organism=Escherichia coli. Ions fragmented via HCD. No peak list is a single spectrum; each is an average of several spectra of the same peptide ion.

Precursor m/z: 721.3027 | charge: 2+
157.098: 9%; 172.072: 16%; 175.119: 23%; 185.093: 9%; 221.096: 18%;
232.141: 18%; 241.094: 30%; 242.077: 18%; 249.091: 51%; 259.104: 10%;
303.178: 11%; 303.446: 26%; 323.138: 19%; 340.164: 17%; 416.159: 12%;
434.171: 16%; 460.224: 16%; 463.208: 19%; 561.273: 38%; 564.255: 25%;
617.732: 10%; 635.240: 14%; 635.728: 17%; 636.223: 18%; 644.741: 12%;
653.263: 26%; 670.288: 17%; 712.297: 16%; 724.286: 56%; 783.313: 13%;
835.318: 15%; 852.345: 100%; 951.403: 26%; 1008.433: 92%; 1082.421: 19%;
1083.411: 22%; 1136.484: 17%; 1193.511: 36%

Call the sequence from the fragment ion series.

Precursor m/z = 721.3027, charge = 2+, neutral mass = 1440.591 Da.

y ions in order from the C-terminus, measured from water plus a proton (19.018):
y1 175.119: +156.101 = R
y2 303.178: +128.059 = Q
y ion 463.208: +160.030 = a mass that would fit C + G
y ion 564.255: +101.047 = T
y ion 724.286: +160.031 = a mass that would fit C + G
y ion 852.345: +128.059 = Q
y ion 951.403: +99.058 = V
y ion 1008.433: +57.030 = G
y ion 1136.484: +128.051 = Q
y ion 1193.511: +57.027 = G
Whole peptide (MH+) minus the last y ion: 248.09 = a mass that would fit M(+15.99) + T

b ions: N-terminus first, starting mass one proton (1.007):
b2 249.091: +248.084 = a mass that would fit M(+15.99) + T
b4 434.171: +185.080 = a mass that would fit A + N, or G + Q

Reading, N- to C-terminus: (248.084 Da)GQGVQ(160.031 Da)T(160.030 Da)QR (unresolved stretches are given as masses).

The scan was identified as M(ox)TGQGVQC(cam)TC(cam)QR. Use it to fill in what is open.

- M(ox)T: calculated 248.083, observed 248.084
- C(cam): calculated 160.031, observed 160.031
- C(cam): calculated 160.031, observed 160.030
Calculated mass 1440.591 Da; observed 1440.591 Da.

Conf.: confident
Fragment matches: 157.10 (int(GV)), 175.12 (y1), 185.09 (b2-CH4SO), 221.10 (a2), 249.09 (b2), 303.18 (y2), 416.16 (b4-H2O), 434.17 (b4), 463.21 (y3), 564.26 (y4), 712.30 (parent-H2O^2+), 724.29 (y5), 835.32 (y6-NH3), 852.35 (y6), 951.40 (y7), 1008.43 (y8), 1136.48 (y9), 1193.51 (y10)